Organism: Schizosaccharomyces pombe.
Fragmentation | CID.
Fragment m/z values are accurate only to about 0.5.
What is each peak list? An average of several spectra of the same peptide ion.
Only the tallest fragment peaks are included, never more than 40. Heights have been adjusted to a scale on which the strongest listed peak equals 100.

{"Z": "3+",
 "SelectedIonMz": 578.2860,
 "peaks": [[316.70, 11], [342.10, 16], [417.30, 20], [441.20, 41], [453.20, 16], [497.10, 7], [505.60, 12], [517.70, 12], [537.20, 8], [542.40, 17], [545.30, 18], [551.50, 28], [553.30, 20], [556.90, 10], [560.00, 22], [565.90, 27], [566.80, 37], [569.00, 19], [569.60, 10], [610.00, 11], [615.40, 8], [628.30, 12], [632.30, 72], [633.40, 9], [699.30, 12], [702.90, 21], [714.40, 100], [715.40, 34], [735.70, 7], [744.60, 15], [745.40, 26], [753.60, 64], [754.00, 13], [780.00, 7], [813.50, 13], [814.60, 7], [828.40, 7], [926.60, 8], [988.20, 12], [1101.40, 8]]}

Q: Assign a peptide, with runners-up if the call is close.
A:
  NLTWIAEC(+57.02)ISQNQR: very high, 99%

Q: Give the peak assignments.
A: y5++ at 316.70, y3 at 417.30, y7++ at 453.20, b4-H2O at 497.10, y8++ at 517.70, b9-H2O++ at 542.40, y4 at 545.30, b9++ at 551.50, y9++ at 553.30, y10++ at 610.00, b5 at 628.30, y5 at 632.30, y5 isotope at 633.40, b6 at 699.30, y11++ at 702.90, y6 at 745.40, y12++ at 753.60, b13++ at 780.00, b7 at 828.40, b9 at 1101.40

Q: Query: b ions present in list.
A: b5, b6, b7, b9 and b13.

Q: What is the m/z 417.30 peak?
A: The peak at m/z 417.30 belongs to y3, i.e. the last 3 residues (NQR), charge 1+.